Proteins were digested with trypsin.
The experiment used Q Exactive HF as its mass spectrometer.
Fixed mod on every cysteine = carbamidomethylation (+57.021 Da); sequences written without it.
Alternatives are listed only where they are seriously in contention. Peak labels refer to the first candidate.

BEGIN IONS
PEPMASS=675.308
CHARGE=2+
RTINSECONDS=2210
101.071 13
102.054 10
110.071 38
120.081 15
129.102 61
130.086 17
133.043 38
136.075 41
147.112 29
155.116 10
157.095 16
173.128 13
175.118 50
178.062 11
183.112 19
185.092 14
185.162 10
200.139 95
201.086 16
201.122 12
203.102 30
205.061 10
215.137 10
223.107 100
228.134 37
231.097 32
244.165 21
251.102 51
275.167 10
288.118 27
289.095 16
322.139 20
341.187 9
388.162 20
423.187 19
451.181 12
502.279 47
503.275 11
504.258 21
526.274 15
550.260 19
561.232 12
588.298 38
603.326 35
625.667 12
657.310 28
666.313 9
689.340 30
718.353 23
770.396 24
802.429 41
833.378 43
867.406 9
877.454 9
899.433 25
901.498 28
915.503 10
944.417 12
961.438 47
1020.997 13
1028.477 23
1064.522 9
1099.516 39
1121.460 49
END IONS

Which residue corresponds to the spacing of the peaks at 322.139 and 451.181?
Peak-to-peak difference 129.042; matches glutamate (E), residue mass 129.043.

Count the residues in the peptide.
12 residues long.

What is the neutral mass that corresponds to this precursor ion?
The m/z less the proton mass (1.00728), all multiplied by 2, is 1348.601 Da.

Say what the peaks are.
ion	m/z
immonium E	102.054
immonium H	110.071
y1-H2O	129.102
y1-NH3	130.086
immonium Y	136.075
y1	147.112
y2-H2O	200.139
y2-NH3	201.122
a2	223.107
b2	251.102
y3	275.167
b3	322.139
a4	423.187
b4	451.181
y5	526.274
y10^2	550.260
y6	657.310
y7	770.396
y8	899.433
y9	1028.477
y10	1099.516

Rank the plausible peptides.
SYAEELMNHGAK (good, 90%)
Likely co-fragmented peptide: NLCQDDTPMVR (2+, m/z 674.80): y1 175.118, b2 228.134, b3 388.162, y4 502.279, y5 603.326, y6 718.353, y7 833.378, y8 961.438, y9 1121.460